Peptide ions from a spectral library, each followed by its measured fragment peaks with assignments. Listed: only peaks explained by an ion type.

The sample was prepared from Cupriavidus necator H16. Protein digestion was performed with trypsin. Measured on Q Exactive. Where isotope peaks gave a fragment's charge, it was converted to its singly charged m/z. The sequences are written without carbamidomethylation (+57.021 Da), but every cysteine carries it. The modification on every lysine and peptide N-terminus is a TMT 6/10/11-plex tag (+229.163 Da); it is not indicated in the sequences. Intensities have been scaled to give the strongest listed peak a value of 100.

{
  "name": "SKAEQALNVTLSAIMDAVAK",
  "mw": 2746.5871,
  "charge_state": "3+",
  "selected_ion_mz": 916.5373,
  "MZ": [157.134,185.129,215.140,228.136,230.171,254.151,272.162,318.114,376.277,447.315,546.383,617.420,674.463,732.447,745.501,846.547,863.488,874.543,974.606,976.572,1002.601,1045.643,1047.609,1073.639,1134.642,1158.726,1186.723,1247.727,1272.770,1283.746,1300.764,1348.771,1371.838,1399.833,1472.884,1482.868,1500.879,1595.950,1613.965,1682.984,1700.997,1754.022,1772.033],
  "y": [2,2,2,2,28,2,3,2,29,32,13,23,3,16,3,3,23,10,6,12,22,7,8,41,12,8,42,4,9,3,100,5,7,45,3,39,33,11,8,22,9,13,3],
  "assignment": ["int AL-CO","int AL","int TL","int LN","tag ion","int LSA-H2O","int LSA","int MDA","y1+","y2+","y3+","y4+","b2+","y5+","b3+","a4+","y6+","b4+","a5+","y7+","b5+","a6+","y8+","b6+","y9+","a7+","b7+","y10+","a8+","b8-NH3+","b8+","y11+","a9+","b9+","a10+","b10-H2O+","b10+","b11-H2O+","b11+","b12-H2O+","b12+","b13-H2O+","b13+"]
}
Match confidence: firm

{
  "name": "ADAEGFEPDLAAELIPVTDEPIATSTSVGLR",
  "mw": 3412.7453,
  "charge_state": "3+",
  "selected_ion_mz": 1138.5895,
  "MZ": [102.056,120.082,143.083,169.134,175.120,183.150,197.130,201.089,211.146,213.088,227.104,230.172,244.130,272.126,288.205,298.178,301.210,326.174,342.133,345.227,397.212,413.206,416.237,468.247,531.326,542.250,597.290,616.316,719.406,792.408,820.403,891.491,921.457,949.450,1101.629,1143.516,1161.528,1230.677,1274.615,1345.659,1446.731,1545.724,1625.839,1642.870],
  "y": [3,9,5,12,10,4,6,6,4,29,3,11,7,11,3,10,3,17,4,3,14,4,6,5,2,5,9,9,4,3,26,7,2,100,29,9,33,14,23,34,8,5,2,69],
  "assignment": ["immonium E","immonium F","int AA","int PV-CO","y1+","int IP-CO","int PV","int AE","int IP","int PD","int EP","tag ion","int SVG","int AAE","y2+","int PVT","b1+","int PDL","int EPD","y3+","int PDLA","int PVTD","b2+","int PDLAA","y5+","int PVTDE","int PDLAAE","b4+","y7+","a6+","b6+","y9+","a7+","b7+","y11+","b9-H2O+","b9+","y12+","b10+","b11+","y14+","b13+","y16-NH3+","y16+"]
}
Match confidence: firm